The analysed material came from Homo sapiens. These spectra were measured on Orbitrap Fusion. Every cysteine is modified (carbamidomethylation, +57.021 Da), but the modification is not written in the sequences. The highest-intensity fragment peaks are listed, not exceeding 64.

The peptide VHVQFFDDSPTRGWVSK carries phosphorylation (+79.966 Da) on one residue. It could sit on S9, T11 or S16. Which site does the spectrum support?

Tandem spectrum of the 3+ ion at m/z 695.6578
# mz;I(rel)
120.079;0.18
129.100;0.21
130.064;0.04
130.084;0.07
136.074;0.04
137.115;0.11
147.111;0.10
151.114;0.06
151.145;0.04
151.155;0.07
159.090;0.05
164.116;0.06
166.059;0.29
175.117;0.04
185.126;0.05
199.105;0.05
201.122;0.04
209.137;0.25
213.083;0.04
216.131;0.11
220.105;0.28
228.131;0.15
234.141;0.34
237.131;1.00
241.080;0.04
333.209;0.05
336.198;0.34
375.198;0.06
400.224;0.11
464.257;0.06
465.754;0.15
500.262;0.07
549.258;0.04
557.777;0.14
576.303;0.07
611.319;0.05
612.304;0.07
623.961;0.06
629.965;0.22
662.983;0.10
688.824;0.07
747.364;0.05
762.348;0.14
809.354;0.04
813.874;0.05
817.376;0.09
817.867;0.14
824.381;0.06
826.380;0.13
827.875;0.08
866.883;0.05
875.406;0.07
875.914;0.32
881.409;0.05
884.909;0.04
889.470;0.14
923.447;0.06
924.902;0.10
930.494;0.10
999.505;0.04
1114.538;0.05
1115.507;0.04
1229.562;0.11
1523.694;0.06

y8(2+) at 465.754 and y8 at 930.494 will fit S9 but will not fit T11. There is a fit between y2 at 234.141, y8(2+) at 465.754 and y8 at 930.494 and S9, and none between y2 at 234.141, y8(2+) at 465.754 and y8 at 930.494 and S16. Site assignment: S9 (VHVQFFDDS[Phospho]PTRGWVSK).

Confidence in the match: 99%
Fragment matches:
- 237.131: b2
- 336.198: b3
- 234.141: y2
- 875.914: y15-H3PO4(2+)
- 209.137: a2
- 129.100: y1-H2O
- 120.079: imm F
- 465.754: y8(2+)
- 228.131: internal-VQ
- 762.348: y13-H3PO4(2+)
- 557.777: y10-H3PO4(2+)
- 826.380: y14-H3PO4(2+)
- 1229.562: y11-H3PO4
- 216.131: y2-H2O
- 662.983: prec-H3PO4(3+)
- 924.902: y15(2+)
- 147.111: y1
- 930.494: y8
- 827.875: b14-H3PO4(2+)
- 500.262: y9-H3PO4(2+)
- 130.084: y1-NH3
- 688.824: y12-H3PO4(2+)
- 576.303: y5
- 375.198: internal-VQF
- 1523.694: y13-H3PO4
- 464.257: b4
- 159.090: imm W
- 199.105: internal-PT
- 1114.538: y10-H3PO4
- 333.209: y3
- 611.319: b5
- 549.258: y9(2+)